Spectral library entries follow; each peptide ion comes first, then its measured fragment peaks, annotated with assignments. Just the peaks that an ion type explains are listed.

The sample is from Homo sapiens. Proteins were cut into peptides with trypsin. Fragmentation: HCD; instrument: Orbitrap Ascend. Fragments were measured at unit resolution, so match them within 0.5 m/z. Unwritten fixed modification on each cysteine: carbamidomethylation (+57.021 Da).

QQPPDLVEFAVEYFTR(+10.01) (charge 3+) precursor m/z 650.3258
185.1 -> I=12 = y1
286.2 -> I=19 = y2
415.2 -> I=14 = y3-H2O
566.3 -> I=14 = b5
596.4 -> I=69 = y4
597.3 -> I=12 = y4 iso1
679.4 -> I=75 = b6
725.3 -> I=69 = y5
726.3 -> I=11 = y5 iso1
778.5 -> I=27 = b7
823.6 -> I=19 = b14-H2O^2
824.5 -> I=100 = y6
825.6 -> I=11 = y6 iso1
847.0 -> I=13 = y14^2
889.5 -> I=28 = b8-H2O
895.5 -> I=56 = y7
907.6 -> I=68 = b8
1042.6 -> I=30 = y8
1125.6 -> I=13 = b10
1171.6 -> I=36 = y9
Estimated probability: 99%